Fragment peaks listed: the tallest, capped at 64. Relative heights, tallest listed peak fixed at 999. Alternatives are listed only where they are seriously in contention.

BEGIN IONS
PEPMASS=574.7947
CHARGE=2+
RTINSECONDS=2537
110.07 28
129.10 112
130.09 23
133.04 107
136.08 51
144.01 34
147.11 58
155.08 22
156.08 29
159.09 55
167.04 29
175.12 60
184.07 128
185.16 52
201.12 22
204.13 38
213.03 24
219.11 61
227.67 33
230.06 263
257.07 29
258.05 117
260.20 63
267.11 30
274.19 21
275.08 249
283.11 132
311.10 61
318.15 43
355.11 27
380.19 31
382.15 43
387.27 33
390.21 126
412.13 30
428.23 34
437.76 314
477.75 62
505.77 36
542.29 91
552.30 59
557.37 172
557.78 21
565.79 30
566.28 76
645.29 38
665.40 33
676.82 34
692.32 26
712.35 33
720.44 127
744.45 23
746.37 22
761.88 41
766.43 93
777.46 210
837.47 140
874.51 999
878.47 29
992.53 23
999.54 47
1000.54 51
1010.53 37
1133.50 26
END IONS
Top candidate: C[+57.0215]NPGYGLLVR
How sure: high
Mods: carbamidomethylation on C1 | Monoisotopic mass: 1147.5808 Da | Precursor error: -5.2 ppm | Share of listed intensity explained: 52% | Backbone bonds with an ion: 7 of 9 | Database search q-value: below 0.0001 | From protein: Kinesin-like protein KIF13B (KIF13B, Q9NQT8) | Protein positions: 1754-1763 | Taxon: Homo sapiens | Residues whose order the peaks leave open: C1-N2, G6-L7
Labelled peaks: y8 874.51, y8++ 437.76, b2 275.08, y7 777.46, y5 557.37, y6 720.44, b2-NH3 258.05, a1 133.04, p-NH3++ 566.28, y1 175.12, Imm-Y 136.08, internal PGY 318.15, y3 387.27, p-H2O++ 565.79, b4-NH3 412.13, b2-H2O 257.07, b3-NH3 355.11, internal PG 155.08, y2 274.19

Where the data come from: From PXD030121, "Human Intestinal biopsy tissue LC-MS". Species sampled: Homo sapiens. Peptides were produced with trypsin as the protease. Which instrument and fragmentation? Orbitrap Exploris 480 and HCD.